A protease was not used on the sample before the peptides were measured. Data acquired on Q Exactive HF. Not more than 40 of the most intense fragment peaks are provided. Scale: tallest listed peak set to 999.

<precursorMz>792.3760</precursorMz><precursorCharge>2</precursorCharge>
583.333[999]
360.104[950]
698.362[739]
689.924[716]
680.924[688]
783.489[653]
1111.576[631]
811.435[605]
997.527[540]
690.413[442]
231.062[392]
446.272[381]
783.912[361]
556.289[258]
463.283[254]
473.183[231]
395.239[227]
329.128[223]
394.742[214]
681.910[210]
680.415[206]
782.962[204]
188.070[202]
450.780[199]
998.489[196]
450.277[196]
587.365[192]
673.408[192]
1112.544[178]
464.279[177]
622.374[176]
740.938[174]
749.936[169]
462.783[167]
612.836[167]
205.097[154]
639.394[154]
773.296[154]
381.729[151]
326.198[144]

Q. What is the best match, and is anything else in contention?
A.
#1 DDELNWLDHGRTL, 99%

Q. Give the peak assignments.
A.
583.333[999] [y5]
360.104[950] [b3]
698.362[739] [y6]
689.924[716] [none]
680.924[688] [none]
783.489[653] [none]
1111.576[631] [y9]
811.435[605] [y7]
997.527[540] [y8]
690.413[442] [none]
231.062[392] [b2]
446.272[381] [y4]
783.912[361] [none]
556.289[258] [y9++]
463.283[254] [none]
473.183[231] [b4]
395.239[227] [none]
329.128[223] [none]
394.742[214] [none]
681.910[210] [none]
680.415[206] [none]
782.962[204] [none]
188.070[202] [none]
450.780[199] [none]
998.489[196] [none]
450.277[196] [none]
587.365[192] [none]
673.408[192] [none]
1112.544[178] [none]
464.279[177] [none]
622.374[176] [none]
740.938[174] [none]
749.936[169] [none]
462.783[167] [none]
612.836[167] [y10++]
205.097[154] [none]
639.394[154] [none]
773.296[154] [b6]
381.729[151] [none]
326.198[144] [none]

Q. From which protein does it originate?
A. Talin-1 (TLN1, Q9Y490), residues 168 to 180.